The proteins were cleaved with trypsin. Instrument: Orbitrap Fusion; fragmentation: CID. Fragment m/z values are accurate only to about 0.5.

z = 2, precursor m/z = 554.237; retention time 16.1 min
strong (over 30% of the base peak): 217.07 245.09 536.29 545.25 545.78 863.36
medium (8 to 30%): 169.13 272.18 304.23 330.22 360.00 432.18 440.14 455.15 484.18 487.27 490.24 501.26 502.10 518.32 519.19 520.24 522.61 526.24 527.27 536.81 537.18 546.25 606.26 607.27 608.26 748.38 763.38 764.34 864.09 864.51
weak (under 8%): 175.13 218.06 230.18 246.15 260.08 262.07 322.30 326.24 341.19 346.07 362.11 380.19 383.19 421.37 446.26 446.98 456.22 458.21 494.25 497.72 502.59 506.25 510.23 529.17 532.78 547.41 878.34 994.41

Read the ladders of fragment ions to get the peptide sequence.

With m/z 554.237 and charge 2+, the precursor has a neutral mass of 1106.459 Da.

y ladder as read from the C-terminus, with water plus a proton (19.018) as the base:
y1 175.13: +156.11 = R
y2 304.23: +129.10 = E
y3 432.18: +127.95 = K/Q
y 748.38: +316.20 = a gap consistent with C(+57.02) + R
y 863.36: +114.98 = D
y 994.41: +131.05 = M
From the final y ion to the full peptide (MH+): 113.06 = L/I

b ladder (N-terminus first), start = proton (1.007):
b2 245.09: +244.08 = a gap consistent with D + E, or F + P, or L/I + M, or M(+15.99) + P
b3 360.00: +114.91 = D

What the steps support is LMD(316.20 Da)(K/Q)ER; they leave the rest open. L = Leu or Ile.

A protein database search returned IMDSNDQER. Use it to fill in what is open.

316.20: SND, 316.102 by calculation
Whole peptide: calculated 1106.466 Da, measured 1106.459.

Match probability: 0.99
Identified fragments: y1 (175.13); a2 (217.07); b2 (245.09); y2 (304.23); b3 (360.00); y3 (432.18); y8^2 (497.72); y4-H2O (529.17); precursor-H2O^2 (545.25); y6 (748.38); y7 (863.36); y8 (994.41)